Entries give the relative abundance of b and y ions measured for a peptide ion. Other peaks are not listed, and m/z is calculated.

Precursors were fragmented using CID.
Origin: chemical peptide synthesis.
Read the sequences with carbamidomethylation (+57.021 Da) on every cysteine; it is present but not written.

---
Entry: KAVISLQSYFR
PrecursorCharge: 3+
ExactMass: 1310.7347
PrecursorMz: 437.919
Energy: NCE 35
masses: [175.1190, 200.1394, 243.1290, 250.1656, 286.6450, 299.2078, 306.7076, 322.1874, 350.6743, 370.7369, 407.2163, 412.2918, 414.2529, 450.7323, 485.2507, 495.7846, 499.3239, 507.2744, 556.8086, 569.3188, 572.2827, 592.3271, 612.4079, 700.3413, 740.4665, 813.4254, 827.4985, 900.4574]
heights: [2, 1, 5, 3, 19, 8, 15, 18, 44, 84, 5, 23, 28, 8, 41, 7, 28, 4, 1, 1, 100, 1, 48, 21, 10, 1, 1, 1]
label: ["y1", "b2", "y3^2", "b5^2", "y4^2", "b3", "b6^2", "y2", "y5^2", "b7^2", "y6^2", "b4", "b8^2", "y7^2", "y3", "b9^2", "b5", "y8^2", "y9^2", "b10^2", "y4", "y10^2", "b6", "y5", "b7", "y6", "b8", "y7"]

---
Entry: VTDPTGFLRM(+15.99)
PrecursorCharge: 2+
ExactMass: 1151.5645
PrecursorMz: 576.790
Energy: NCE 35
masses: [166.0532, 201.1234, 316.1503, 320.1678, 322.1544, 419.2180, 435.2384, 476.7315, 494.2665, 514.2507, 527.2553, 571.2722, 582.3068, 639.3283, 718.3406, 740.3760, 831.4247, 837.4287, 952.4557, 987.5258, 1053.5034]
heights: [3, 20, 18, 1, 12, 82, 29, 89, 4, 7, 14, 1, 10, 25, 18, 13, 11, 100, 59, 20, 3]
label: ["y1", "b2", "b3", "y5^2", "y2", "y7^2", "y3", "y8^2", "b9^2", "b5", "y9^2", "b6", "y4", "y5", "b7", "y6", "b8", "y7", "y8", "b9", "y9"]

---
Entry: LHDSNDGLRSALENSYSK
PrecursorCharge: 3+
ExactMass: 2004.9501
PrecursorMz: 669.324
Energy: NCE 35
masses: [199.1077, 227.1082, 234.1448, 251.1503, 284.1297, 299.6452, 364.1665, 366.1772, 370.1539, 397.2082, 420.7085, 453.2092, 456.2271, 484.2402, 504.7465, 548.2625, 567.2521, 583.7811, 598.2831, 640.3231, 662.8464, 682.2791, 704.8444, 727.3257, 739.3005, 761.8658, 777.3813, 805.3819, 820.8973, 840.4098, 852.3846, 878.4108, 886.9136, 911.4469, 930.4296, 946.9403, 998.4789, 1008.4857, 1095.5178, 1154.5801, 1267.6641, 1279.6389, 1324.6855, 1408.6815, 1522.7245, 1609.7565]
heights: [1, 1, 5, 14, 1, 1, 1, 3, 1, 1, 1, 1, 1, 1, 1, 1, 1, 2, 2, 2, 16, 5, 1, 1, 1, 1, 1, 3, 19, 2, 1, 100, 2, 1, 3, 3, 1, 1, 1, 1, 1, 1, 1, 1, 1, 1]
label: ["y3^2", "b4^2", "y2", "b2", "b5^2", "y5^2", "y6^2", "b3", "b7^2", "y3", "y7^2", "b4", "y8^2", "y4", "b9^2", "b10^2", "b5", "b11^2", "y5", "b12^2", "y12^2", "b6", "b13^2", "y6", "b7", "b14^2", "y14^2", "b15^2", "y15^2", "y7", "b8", "y16^2", "b16^2", "y8", "b17^2", "y17^2", "y9", "b9", "b10", "y10", "y11", "b12", "y12", "b13", "b14", "b15"]

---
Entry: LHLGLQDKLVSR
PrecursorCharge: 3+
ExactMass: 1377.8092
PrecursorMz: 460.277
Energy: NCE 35
masses: [175.1190, 181.1133, 211.1315, 237.6554, 251.1503, 262.1510, 301.7029, 331.7029, 359.2163, 361.2194, 364.2343, 389.2163, 421.2558, 453.2638, 474.3035, 479.7876, 508.2984, 509.8058, 534.3398, 559.3400, 564.8404, 602.3984, 633.3699, 662.3984, 717.4254, 777.4254, 845.4839, 905.5203, 958.5680, 1015.5895, 1018.6044]
heights: [1, 1, 1, 1, 34, 2, 4, 1, 1, 9, 13, 1, 1, 1, 11, 2, 30, 4, 2, 1, 100, 3, 3, 2, 2, 3, 1, 1, 1, 1, 1]
label: ["y1", "y3^2", "b4^2", "y4^2", "b2", "y2", "y5^2", "b6^2", "y6^2", "y3", "b3", "b7^2", "b4", "b8^2", "y4", "y8^2", "y9^2", "b9^2", "b5", "b10^2", "y10^2", "y5", "y11^2", "b6", "y6", "b7", "y7", "b8", "y8", "y9", "b9"]

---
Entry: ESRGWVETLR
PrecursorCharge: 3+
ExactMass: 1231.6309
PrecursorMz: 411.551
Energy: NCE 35
masses: [144.6051, 175.1190, 187.0951, 195.1290, 215.6059, 217.0819, 259.6503, 288.2030, 308.6455, 309.1845, 358.1797, 373.1830, 389.2507, 402.2242, 422.7010, 430.2045, 430.7349, 473.2249, 508.7854, 518.2933, 529.7669, 552.3015, 616.2838, 617.3617, 715.3522, 803.4410, 844.3948, 945.4424]
heights: [1, 12, 1, 2, 1, 1, 10, 7, 4, 21, 10, 1, 44, 3, 4, 1, 1, 1, 2, 100, 1, 2, 3, 12, 3, 1, 1, 1]
label: ["y2^2", "y1", "b3^2", "y3^2", "b4^2", "b2", "y4^2", "y2", "b5^2", "y5^2", "b6^2", "b3", "y3", "y6^2", "b7^2", "b4", "y7^2", "b8^2", "y8^2", "y4", "b9^2", "y9^2", "b5", "y5", "b6", "y6", "b7", "b8"]

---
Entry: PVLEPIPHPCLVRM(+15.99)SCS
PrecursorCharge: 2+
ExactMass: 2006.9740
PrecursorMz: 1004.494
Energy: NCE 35
masses: [310.2125, 353.1125, 439.2551, 442.2554, 500.1479, 514.7197, 536.3079, 563.2461, 627.3392, 631.7756, 649.3920, 656.2491, 680.3019, 736.8440, 746.4447, 755.3174, 785.3704, 828.4417, 849.8917, 868.4016, 871.9576, 883.5036, 906.4337, 951.9730, 955.9679, 980.5564, 1028.4321, 1125.4850, 1140.5870, 1253.6711, 1262.5438, 1352.7395, 1359.5967, 1472.6807, 1508.8406, 1569.7334, 1698.7760, 1811.8601, 1910.9285]
heights: [8, 2, 32, 2, 3, 1, 7, 3, 2, 7, 49, 13, 24, 7, 7, 13, 71, 6, 8, 6, 12, 95, 35, 29, 16, 10, 1, 59, 4, 7, 6, 18, 100, 5, 3, 43, 2, 1, 1]
label: ["b3", "y3", "b4", "b8^2", "y4", "y8^2", "b5", "y9^2", "b11^2", "y10^2", "b6", "y5", "y11^2", "y12^2", "b7", "y6", "y13^2", "b14^2", "y14^2", "y7", "b15^2", "b8", "y15^2", "b16^2", "y16^2", "b9", "y8", "y9", "b10", "b11", "y10", "b12", "y11", "y12", "b13", "y13", "y14", "y15", "y16"]